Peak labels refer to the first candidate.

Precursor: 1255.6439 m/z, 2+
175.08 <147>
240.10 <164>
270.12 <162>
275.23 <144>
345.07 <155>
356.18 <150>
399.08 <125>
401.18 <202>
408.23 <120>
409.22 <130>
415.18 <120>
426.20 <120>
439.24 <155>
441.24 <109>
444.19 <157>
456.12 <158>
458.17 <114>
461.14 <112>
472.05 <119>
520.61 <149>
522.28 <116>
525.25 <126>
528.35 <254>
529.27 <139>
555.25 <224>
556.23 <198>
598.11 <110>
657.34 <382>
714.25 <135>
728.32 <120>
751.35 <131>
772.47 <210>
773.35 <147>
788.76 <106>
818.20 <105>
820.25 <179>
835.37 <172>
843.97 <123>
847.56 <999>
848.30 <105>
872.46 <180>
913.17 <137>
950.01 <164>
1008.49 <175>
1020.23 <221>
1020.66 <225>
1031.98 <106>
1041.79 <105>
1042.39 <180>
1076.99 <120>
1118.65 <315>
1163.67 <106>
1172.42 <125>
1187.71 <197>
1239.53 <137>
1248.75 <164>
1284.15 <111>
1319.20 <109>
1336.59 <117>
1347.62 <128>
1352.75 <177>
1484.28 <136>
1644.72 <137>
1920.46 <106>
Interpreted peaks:
y2 +KK: 275.23
y6: 657.34
y8 +TN: 872.46
y11 +QTF: 1248.75
b5: 444.19
b9: 818.20
y3-H2O: 356.18
b3-H2O: 240.10
b5-H2O: 426.20
b11-H2O: 1042.39
Assignment: GVTVSFLGGELDSQTFTNPADVKK
ID confidence: fairly high, 90%
Other contenders: n/a
Modified residues: none
Molecular formula: C111H176N28O38
Calculated mass: 2509.2700 Da
Precursor error: +1.3 ppm
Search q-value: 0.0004
Protein: Photosystem II CP47 reaction center protein (psbB, Q10VU0)
Observed mass: 2509.273 Da
Order taken from the database: G1-S5, F6-G9, E10-S13, Q14-F16, T17-N18, P19-V22

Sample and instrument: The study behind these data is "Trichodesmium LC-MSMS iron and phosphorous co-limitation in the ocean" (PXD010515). The analysed material came from Trichodesmium erythraeum IMS101. Conditions of this sample: strain: IMS101. Enzyme used for proteolysis: trypsin. The peptides were measured on Orbitrap Fusion. Fragment m/z values are accurate only to about 0.5.